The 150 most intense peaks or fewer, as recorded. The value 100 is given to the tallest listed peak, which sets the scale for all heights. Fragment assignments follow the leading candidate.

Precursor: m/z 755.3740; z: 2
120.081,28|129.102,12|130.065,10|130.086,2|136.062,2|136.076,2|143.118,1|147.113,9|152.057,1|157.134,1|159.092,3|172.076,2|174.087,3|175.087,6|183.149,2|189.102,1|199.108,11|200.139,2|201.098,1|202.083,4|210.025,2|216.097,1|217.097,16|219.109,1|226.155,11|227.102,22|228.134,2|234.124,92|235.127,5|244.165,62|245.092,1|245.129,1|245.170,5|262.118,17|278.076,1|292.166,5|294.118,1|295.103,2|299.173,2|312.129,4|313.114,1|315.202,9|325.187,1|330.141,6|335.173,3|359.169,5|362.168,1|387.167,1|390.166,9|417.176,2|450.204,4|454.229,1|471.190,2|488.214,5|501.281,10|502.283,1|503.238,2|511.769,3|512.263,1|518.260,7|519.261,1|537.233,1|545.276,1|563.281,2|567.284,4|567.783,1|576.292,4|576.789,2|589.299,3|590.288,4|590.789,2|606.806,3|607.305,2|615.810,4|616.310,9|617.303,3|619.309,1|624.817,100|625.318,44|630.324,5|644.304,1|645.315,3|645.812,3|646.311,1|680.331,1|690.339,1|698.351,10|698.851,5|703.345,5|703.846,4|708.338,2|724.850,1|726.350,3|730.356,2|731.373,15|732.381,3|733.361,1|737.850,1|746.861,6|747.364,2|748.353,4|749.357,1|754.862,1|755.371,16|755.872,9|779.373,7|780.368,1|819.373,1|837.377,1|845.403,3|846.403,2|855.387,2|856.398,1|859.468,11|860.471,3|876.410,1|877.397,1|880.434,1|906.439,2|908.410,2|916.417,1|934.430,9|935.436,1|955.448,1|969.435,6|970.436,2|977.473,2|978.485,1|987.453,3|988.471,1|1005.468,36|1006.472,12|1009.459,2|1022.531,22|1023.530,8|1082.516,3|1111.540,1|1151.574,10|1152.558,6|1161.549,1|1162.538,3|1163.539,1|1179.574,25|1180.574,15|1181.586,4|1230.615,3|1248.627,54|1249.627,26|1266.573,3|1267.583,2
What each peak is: y1 +K (147.113), y2 +P (244.165), y3 +A (315.202), y4 +W (501.281), y5 +E (630.324), y6 +T (731.373), y7 +K (859.468), y8 +Y (1022.531), y8^2 (511.769), y9 +E (1151.574), y9^2 (576.292), y10 +P (1248.627), y10^2 (624.817), y11^2 +F (698.351), b2 +NF (262.118), b3 +P (359.169), b4 +E (488.214), b6 +YK (779.373), b8 +TE (1009.459), b10 +WA (1266.573), y1-H2O (129.102), y1-NH3 (130.086), y2-H2O (226.155), y9-H2O^2 (567.284), y10-H2O (1230.615), y10-H2O^2 (615.810), b2-NH3 (245.092), b4-NH3 (471.190), a2 (234.124), p-NH3^2 (746.861), p^2 (755.371), PE-CO internal (199.108), PE internal (227.102), FP internal (245.129), YK internal (292.166), EWA internal (387.167), PEY internal (390.166), TEW internal (417.176), PEYK internal (518.260), FPEY internal (537.233), KTEW internal (545.276), PEYKT internal (619.309), PEYKTE internal (748.353), Imm-F (120.081), Imm-Y (136.076), Imm-W (159.092), a2 iso1 (235.127), y2 iso1 (245.170), y4 iso1 (502.283), PEYK internal iso1 (519.261), y9-H2O^2 iso1 (567.783), y9^2 iso1 (576.789), y10^2 iso1 (625.318), y11^2 iso1 (698.851), y6 iso1 (732.381), p-NH3^2 iso1 (747.364), PEYKTE internal iso1 (749.357), p^2 iso1 (755.872), y7 iso1 (860.471), y8 iso1 (1023.530), y10 iso1 (1249.627), b10 iso1 (1267.583)
Hits:
1. NFPEYKTEWAPK	almost certain
Modified residues: none
Chemical formula: C72H100N16O20
Error: +2.3 ppm
Matched intensity: 71%
Bond coverage: 11 of 11
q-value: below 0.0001
Protein: Probable malate:quinone oxidoreductase 2 (mqo2, P65424)
Species: Staphylococcus aureus
Neutral mass: 1508.733 Da

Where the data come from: The sample is from Staphylococcus aureus. The proteins were cleaved with trypsin.